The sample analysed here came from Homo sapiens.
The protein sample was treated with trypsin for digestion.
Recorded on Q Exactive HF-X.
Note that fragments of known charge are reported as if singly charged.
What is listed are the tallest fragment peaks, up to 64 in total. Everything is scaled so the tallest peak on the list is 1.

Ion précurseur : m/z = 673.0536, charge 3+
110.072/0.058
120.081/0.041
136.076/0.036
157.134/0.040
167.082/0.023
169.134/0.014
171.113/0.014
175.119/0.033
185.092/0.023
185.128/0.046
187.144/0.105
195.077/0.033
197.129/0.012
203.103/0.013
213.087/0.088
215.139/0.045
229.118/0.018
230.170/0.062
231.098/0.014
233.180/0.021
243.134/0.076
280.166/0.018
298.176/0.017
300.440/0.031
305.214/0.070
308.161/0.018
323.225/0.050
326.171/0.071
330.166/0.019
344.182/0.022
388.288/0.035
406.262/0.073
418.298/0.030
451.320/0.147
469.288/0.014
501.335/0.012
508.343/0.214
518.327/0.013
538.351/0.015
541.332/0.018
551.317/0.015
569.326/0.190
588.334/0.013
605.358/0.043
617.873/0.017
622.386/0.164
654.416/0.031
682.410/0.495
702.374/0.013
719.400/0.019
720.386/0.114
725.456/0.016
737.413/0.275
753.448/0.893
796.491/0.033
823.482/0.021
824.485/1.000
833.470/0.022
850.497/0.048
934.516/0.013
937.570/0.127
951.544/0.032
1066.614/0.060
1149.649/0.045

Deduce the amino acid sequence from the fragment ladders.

Neutral precursor mass: 2016.139 Da, from m/z 673.0536 at charge 3+.

From the C-terminus, the y series, with water plus one proton (19.018) as its origin:
y1 451.320: +432.302 = K(+304.21)
y2 508.343: +57.023 = G
y3 622.386: +114.043 = N
y4 737.413: +115.027 = D
y5 850.497: +113.084 = L/I
y6 951.544: +101.047 = T
From the final y ion to the full peptide (MH+): 1065.60 = a stretch of undetermined residues

Take a proton (1.007) as the start and read the b series from the N-terminus:
b1 406.262: +405.255 = T with the terminal +304.21
b2 569.326: +163.064 = Y
b3 682.410: +113.084 = L/I
b4 753.448: +71.038 = A
b5 824.485: +71.037 = A
b6 937.570: +113.085 = L/I
b7 1066.614: +129.044 = E

The peptide in the match is (tmtpro)-TYLAALETLDNGK(tmtpro), at 2016.139 Da by calculation. These steps cannot tell L from I.

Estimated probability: 99%
Labelled peaks: imm. Y 136.076, LA-CO internal 157.134, LA internal 185.128, TL-CO internal 187.144, TL-H2O internal 197.129, ET-CO internal 203.103, ET-H2O internal 213.087, TL internal 215.139, LD internal 229.118, ET internal 231.098, LE internal 243.134, whole tag 305.214, LET-H2O internal 326.171, TLD internal 330.166, LET internal 344.182, b1+ 406.262, y1+ 451.320, y2+ 508.343, a2+ 541.332, b2-H2O+ 551.317, b2+ 569.326, y8-H2O++ 588.334, y3-NH3+ 605.358, y3+ 622.386, a3+ 654.416, b3+ 682.410, y4-H2O+ 719.400, y4-NH3+ 720.386, a4+ 725.456, y4+ 737.413, b4+ 753.448, a5+ 796.491, b5+ 824.485, y5-NH3+ 833.470, y5+ 850.497, y6-NH3+ 934.516, b6+ 937.570, y6+ 951.544, b7+ 1066.614, b8-H2O+ 1149.649